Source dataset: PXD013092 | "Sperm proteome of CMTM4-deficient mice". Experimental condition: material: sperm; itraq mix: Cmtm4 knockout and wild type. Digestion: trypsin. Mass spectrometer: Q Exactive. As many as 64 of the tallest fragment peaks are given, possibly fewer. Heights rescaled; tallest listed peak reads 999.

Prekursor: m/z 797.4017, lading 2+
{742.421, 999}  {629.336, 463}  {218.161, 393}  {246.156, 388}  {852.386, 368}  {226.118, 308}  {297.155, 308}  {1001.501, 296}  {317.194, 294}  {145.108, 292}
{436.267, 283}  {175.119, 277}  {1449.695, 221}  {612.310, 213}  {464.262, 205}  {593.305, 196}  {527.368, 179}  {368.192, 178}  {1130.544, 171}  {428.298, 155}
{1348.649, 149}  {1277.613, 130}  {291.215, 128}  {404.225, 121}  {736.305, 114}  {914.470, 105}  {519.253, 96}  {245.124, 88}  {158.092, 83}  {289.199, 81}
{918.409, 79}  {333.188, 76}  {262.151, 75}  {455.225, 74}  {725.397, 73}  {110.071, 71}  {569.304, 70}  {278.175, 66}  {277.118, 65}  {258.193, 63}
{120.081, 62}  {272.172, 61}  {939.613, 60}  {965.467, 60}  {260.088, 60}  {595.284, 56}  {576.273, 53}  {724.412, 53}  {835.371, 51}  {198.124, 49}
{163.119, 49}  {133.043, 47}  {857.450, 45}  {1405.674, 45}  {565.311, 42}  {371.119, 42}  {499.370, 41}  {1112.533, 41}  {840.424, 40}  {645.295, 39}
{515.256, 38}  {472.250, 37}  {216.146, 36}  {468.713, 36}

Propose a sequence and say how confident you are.
[iTRAQ4plex]-TAFESGDIPQAASR
Estimated confidence: 99%

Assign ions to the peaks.
742.42 is y_7; 629.34 is y_6; 218.16 is a_1; 246.16 is b_1; 852.39 is b_7; 226.12 is PQ internal; 297.16 is PQA internal; 1001.50 is y_10; 317.19 is b_2; 145.11 is intact tag; 436.27 is a_3; 175.12 is y_1; 612.31 is y_6-NH3; 464.26 is b_3; 593.31 is b_4; 368.19 is PQAA internal; 1130.54 is y_11; 1348.65 is y_13; 1277.61 is y_12; 404.23 is y_4; 914.47 is y_9; 245.12 is y_2-NH3; 158.09 is y_1-NH3; 289.20 is a_2; 333.19 is y_3; 262.15 is y_2; 455.23 is PQAAS internal; 725.40 is y_7-NH3; 277.12 is FE internal; 120.08 is imm(F); 965.47 is b_8; 260.09 is SGD internal; 724.41 is y_7-H2O; 198.12 is PQ-CO internal; 857.45 is y_8; 565.31 is a_4; 1112.53 is y_11-H2O; 840.42 is y_8-NH3; 515.26 is y_5-NH3

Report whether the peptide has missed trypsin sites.
None.

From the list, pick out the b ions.
b1, b2, b3, b4, b7 and b8.